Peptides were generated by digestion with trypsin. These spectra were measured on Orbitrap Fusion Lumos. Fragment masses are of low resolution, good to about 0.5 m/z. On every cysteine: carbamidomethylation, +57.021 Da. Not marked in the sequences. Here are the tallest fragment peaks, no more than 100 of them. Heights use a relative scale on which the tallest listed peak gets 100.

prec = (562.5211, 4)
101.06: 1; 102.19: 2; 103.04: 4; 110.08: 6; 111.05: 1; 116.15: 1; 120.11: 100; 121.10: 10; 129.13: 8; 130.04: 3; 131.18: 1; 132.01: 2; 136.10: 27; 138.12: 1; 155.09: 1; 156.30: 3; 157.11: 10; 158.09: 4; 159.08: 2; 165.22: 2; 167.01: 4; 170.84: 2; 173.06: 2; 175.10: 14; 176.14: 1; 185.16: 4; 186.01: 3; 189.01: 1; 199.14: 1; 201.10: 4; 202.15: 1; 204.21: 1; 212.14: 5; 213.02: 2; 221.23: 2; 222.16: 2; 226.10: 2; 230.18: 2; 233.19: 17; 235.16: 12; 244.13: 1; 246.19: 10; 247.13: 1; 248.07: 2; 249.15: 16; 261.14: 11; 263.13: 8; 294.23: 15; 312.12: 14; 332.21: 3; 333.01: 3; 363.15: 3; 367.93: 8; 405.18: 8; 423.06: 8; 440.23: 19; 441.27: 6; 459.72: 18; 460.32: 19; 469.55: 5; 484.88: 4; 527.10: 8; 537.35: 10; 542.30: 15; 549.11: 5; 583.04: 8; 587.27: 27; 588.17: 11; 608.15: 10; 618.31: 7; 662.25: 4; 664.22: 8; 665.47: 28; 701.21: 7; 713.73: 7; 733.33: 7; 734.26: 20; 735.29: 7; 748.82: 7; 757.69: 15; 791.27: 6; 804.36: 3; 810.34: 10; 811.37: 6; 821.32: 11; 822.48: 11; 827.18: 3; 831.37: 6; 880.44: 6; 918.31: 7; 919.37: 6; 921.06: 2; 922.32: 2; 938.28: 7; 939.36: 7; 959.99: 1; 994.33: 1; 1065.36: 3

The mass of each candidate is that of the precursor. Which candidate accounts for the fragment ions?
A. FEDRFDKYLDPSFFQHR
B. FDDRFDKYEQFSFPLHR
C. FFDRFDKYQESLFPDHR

Candidate A, FEDRFDKYLDPSFFQHR. Matched ions (b and y): 20 for A, 10 for B and 7 for C.

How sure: near certain, 98%
Fragment annotation: 175.10 = y1, 312.12 = y2, 440.23 = y3, 587.27 = y4, 734.26 = y5, 821.32 = y6, 459.72 = y7^2, 810.34 = b6, 608.15 = b9^2, 665.47 = b10^2, 757.69 = b12^2, 157.11 = y1-18, 804.36 = y6-17, 542.30 = b8-18^2, 249.15 = a2, 294.23 = y4^2 or y2-18, 110.08 = immonium H, 120.11 = immonium F, 136.10 = immonium Y, 441.27 = y3 iso1, 588.17 = y4 iso1, 735.29 = y5 iso1, 811.37 = b6 iso1